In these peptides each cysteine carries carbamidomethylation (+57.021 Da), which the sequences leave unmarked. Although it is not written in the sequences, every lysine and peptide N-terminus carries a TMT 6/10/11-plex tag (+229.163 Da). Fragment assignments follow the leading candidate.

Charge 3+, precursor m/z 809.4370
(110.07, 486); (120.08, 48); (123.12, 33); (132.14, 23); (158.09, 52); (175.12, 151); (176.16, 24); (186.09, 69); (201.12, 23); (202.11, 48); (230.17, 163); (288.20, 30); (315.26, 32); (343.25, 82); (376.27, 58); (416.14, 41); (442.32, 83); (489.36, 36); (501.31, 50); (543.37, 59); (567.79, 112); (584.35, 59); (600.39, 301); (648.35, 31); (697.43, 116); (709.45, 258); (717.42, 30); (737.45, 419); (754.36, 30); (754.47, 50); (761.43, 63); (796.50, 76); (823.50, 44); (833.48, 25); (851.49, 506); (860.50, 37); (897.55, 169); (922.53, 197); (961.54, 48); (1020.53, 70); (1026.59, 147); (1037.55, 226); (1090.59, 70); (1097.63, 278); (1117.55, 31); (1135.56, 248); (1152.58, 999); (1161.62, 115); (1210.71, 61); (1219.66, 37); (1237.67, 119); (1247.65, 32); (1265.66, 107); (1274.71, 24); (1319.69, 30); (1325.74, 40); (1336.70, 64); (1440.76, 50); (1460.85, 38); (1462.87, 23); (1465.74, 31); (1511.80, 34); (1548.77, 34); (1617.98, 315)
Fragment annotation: 175.12 is y1; 288.20 is y2; 501.31 is y4; 648.35 is y5; 761.43 is y6; 860.50 is y7; 961.54 is y8; 1090.59 is y9; 1161.62 is y10; 1274.71 is y11; 343.25 is b1; 442.32 is b2; 543.37 is b3; 600.39 is b4; 737.45 is b5; 851.49 is b6; 922.53 is b7; 1037.55 is b8; 1152.58 is b9; 1265.66 is b10; 1336.70 is b11; 1465.74 is b12; 158.09 is y1-NH3; 584.35 is y5-CH4SO; 697.43 is y6-CH4SO; 796.50 is y7-CH4SO; 897.55 is y8-CH4SO; 1026.59 is y9-CH4SO; 1097.63 is y10-CH4SO; 1210.71 is y11-CH4SO; 1325.74 is y12-CH4SO; 1440.76 is y13-CH4SO; 1511.80 is y14-CH4SO; 833.48 is b6-H2O; 1135.56 is b9-NH3; 567.79 is b9-H2O 2+; 1247.65 is b10-H2O; 1548.77 is b13-H2O; 315.26 is a1; 709.45 is a5; 823.50 is a6; 1237.67 is a10; 186.09 is internal NA; 201.12 is internal VT; 416.14 is internal NADD; 110.07 is imm. H; 230.17 is tag ion
Ranking: {"IVTGHNADDIAETVIM[Oxidation]NVLR": "99%"}
PTMs: oxidation on M16
Calculated mass: 2425.2838 Da
Backbone bonds with an ion: 18 of 19
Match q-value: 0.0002
From protein: Cytoplasmic tRNA 2-thiolation protein 1 (NEMVEDRAFT_v1g119928, A7SIS7)
Species: Nematostella vectensis
Order taken from the database: N17-V18

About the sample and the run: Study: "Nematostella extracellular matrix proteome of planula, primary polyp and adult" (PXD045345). This one is from Nematostella vectensis. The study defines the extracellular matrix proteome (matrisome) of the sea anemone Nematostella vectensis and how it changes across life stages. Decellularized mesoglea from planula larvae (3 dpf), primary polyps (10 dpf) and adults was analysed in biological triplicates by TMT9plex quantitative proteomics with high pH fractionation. Experimental condition: material: decellularized mesoglea (extracellular matrix). The protease used was trypsin. What were the spectra measured on? Q Exactive.